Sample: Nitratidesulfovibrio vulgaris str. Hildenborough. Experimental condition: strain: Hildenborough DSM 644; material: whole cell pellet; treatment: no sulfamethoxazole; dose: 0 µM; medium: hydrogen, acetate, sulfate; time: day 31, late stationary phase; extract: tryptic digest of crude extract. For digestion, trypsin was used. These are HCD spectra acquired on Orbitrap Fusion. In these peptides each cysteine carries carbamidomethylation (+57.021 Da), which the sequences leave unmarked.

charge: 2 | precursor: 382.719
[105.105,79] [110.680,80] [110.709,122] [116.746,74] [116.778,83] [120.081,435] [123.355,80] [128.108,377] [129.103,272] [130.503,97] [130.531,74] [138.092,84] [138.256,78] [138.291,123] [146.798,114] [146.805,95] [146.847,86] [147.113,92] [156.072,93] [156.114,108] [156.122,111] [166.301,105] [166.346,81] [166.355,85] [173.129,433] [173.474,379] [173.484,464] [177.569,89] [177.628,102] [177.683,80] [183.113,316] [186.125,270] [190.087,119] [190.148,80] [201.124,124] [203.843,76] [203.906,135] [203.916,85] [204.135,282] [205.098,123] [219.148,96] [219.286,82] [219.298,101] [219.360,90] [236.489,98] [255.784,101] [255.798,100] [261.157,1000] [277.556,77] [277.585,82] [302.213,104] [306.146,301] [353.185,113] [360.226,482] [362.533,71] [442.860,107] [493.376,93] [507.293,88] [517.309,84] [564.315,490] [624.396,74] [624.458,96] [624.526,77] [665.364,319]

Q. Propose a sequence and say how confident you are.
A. VTGFVGGK
Probability correct: 99%

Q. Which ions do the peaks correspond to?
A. y1 (147.113), y2 (204.135), y3 (261.157), y4 (360.226), y5 (507.293), y6 (564.315), y7 (665.364), b2 (201.124), y1-H2O (129.103), y2-H2O (186.125), b2-H2O (183.113), a2 (173.129), internal-TGF (306.146), imm(F) (120.081)